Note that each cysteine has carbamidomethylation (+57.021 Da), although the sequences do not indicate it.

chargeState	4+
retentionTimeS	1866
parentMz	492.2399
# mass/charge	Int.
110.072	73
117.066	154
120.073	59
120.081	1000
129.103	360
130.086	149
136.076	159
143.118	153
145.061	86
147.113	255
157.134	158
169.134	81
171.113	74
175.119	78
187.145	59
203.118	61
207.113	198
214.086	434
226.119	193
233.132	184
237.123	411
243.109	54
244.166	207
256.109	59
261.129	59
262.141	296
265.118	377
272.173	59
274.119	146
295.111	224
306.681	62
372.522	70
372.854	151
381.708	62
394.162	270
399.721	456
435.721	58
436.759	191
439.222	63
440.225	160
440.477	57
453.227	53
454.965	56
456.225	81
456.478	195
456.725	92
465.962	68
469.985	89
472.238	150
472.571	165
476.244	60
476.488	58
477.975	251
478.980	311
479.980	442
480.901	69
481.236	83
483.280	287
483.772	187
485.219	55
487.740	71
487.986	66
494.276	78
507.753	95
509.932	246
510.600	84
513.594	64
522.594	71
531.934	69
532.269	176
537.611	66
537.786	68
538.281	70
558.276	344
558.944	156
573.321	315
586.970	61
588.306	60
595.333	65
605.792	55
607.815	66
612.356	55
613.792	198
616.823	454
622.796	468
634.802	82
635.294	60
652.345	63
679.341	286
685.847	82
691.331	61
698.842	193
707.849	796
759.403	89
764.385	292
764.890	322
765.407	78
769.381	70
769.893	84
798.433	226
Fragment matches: 110.072: immonium H | 117.066: a2 | 120.081: immonium F | 129.103: y1-H2O | 130.086: y1-NH3 | 145.061: b2 | 147.113: y1 | 262.141: y2 | 274.119: b3-H2O | 372.522: y9+++ | 381.708: y6++ | 439.222: y7++ | 453.227: y11+++ | 456.225: y15++++ | 472.238: y12+++ | 472.571: y12+++ 13C | 487.740: precursor-H2O++++ | 487.986: precursor-NH3++++ | 507.753: y8++ | 509.932: y13+++ | 558.276: y9++ | 558.944: y14+++ | 588.306: y5-H2O | 613.792: y10-H2O++ | 622.796: y10++ | 679.341: y11++ | 698.842: y12-H2O++ | 707.849: y12++ | 764.385: y13++ | 764.890: y13++ 13C
Candidate: GSFM[Oxidation]LGLETHDRKSEDK (99%)
Mods: oxidation on M4
Calculated mass: 1964.9262 Da
Precursor error: +2.2 ppm
Intensity explained: 41%
Protein match: COP9 signalosome complex subunit 5 (COPS5, Q92905)
Residues: 283-299
Neutral mass: 1964.930 Da

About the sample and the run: This one is from Homo sapiens. The protease here was trypsin. Which fragmentation method? HCD.